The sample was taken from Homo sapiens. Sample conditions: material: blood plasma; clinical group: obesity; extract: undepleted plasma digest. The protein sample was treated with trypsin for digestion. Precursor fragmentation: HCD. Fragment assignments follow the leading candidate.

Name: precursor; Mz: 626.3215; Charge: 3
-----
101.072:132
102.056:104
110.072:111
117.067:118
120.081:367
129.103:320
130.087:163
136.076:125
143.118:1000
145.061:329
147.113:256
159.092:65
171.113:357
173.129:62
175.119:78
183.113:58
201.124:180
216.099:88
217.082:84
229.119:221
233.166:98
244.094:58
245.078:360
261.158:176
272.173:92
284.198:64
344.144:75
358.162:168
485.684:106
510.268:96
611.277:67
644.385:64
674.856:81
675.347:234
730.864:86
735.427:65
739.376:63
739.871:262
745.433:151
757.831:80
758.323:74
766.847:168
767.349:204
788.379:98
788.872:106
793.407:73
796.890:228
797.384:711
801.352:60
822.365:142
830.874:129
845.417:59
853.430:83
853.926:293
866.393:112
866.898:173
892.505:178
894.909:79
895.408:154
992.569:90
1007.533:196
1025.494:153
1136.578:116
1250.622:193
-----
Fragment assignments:
147.113  y1 +K
261.158  y2 +N
644.385  y5 +NRI
745.433  y6 +T
892.505  y7 +F
1007.533  y8 +D
1136.578  y9 +Q(deam)
1250.622  y10 +N
675.347  y11^2 +V
739.871  y12^2 +E
797.384  y13^2 +D
853.926  y14^2 +I
171.113  b2 +GL
284.198  b3 +I
129.103  y1-H2O
130.087  y1-NH3
730.864  y12-H2O^2
788.379  y13-H2O^2
788.872  y13-NH3^2
845.417  y14-NH3^2
143.118  a2
201.124  internal ID-CO
216.099  internal TN
217.082  internal DE-CO
229.119  internal ID
244.094  internal NQ(deam)
245.078  internal DE
358.162  internal IDE
102.056  imm. E
120.081  imm. F
Potential peptides:
1. GLIDEVNQ(deam)DFTNRINK [probable]
2. GLIDEVN(deam)QDFTNRINK [outside chance]
The peaks do not settle the modification site.
PTMs: deamidation on Q8
Error: +5.3 ppm
Matched intensity: 64%
Bonds covered: 12 of 15
Species: Homo sapiens
Precursor neutral mass: 1875.943 Da
Residues the ladder does not order: G1-L2, N12-I14